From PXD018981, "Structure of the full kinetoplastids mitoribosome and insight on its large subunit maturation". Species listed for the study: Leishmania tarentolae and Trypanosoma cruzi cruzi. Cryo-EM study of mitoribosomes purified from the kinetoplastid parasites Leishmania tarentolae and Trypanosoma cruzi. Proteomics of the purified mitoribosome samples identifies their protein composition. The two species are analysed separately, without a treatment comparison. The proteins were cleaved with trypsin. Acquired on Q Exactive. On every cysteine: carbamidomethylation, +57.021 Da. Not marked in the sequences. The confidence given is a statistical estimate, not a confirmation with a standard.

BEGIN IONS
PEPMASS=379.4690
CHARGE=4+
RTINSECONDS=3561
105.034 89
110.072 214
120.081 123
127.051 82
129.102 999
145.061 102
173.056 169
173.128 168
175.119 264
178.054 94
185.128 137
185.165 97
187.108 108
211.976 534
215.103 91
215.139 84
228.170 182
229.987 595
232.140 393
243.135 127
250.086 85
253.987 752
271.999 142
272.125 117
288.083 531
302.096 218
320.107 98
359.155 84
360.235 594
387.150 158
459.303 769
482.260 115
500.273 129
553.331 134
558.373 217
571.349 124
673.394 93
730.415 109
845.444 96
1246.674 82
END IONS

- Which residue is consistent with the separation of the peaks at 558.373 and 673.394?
  Observed 115.021, residue mass 115.027, matched to aspartate (D).

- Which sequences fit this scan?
  1) VKIETVDGDVVKGR, 0.99

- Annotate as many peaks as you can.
  - 175.119: y1 +R
- 232.140: y2 +G
- 360.235: y3 +K
- 459.303: y4 +V
- 558.373: y5 +V
- 673.394: y6 +D
- 730.415: y7 +G
- 845.444: y8 +D
- 228.170: b2 +VK
- 571.349: b5 +IET
- 553.331: b5-H2O
- 272.125: int. VDG
- 288.083: int. DGD
- 387.150: int. VDGD

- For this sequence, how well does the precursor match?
  Calc. m/z 379.4689, error +0.3 ppm.